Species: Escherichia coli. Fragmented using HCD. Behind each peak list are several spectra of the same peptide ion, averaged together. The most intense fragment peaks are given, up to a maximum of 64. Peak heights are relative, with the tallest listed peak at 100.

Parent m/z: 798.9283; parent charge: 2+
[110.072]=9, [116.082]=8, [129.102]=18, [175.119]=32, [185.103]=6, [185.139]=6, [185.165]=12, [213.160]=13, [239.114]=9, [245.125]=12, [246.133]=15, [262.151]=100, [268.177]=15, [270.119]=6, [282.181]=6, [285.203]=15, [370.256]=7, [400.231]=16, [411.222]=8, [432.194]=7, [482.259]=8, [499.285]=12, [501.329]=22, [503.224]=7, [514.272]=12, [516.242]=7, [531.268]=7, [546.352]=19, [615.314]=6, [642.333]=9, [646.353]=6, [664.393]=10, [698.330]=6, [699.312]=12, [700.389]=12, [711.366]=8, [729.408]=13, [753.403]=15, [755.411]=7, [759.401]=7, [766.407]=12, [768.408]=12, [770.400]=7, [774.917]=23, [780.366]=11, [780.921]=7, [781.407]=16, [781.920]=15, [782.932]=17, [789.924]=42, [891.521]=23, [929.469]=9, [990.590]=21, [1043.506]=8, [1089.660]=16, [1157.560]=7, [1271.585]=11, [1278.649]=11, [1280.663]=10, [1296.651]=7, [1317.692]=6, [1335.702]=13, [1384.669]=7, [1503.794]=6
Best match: KR(diox)PFYQVVVADSR
Confidence: very likely, 90%
Alternative assignments: none close
Molecular formula: C71H113N21O21
Monoisotopic mass: 1595.8420 Da
Source protein: Small ribosomal subunit protein bS16 (rpsP, P0A7T3)
Taxon: Escherichia coli
Labelled peaks: 175.119 -> y1+, 262.151 -> y2+, 646.353 -> y6+, 1280.663 -> y11+, 1335.702 -> b11+, 245.125 -> y2-NH3+, 1317.692 -> b11-H2O+, 789.924 -> p-H2O++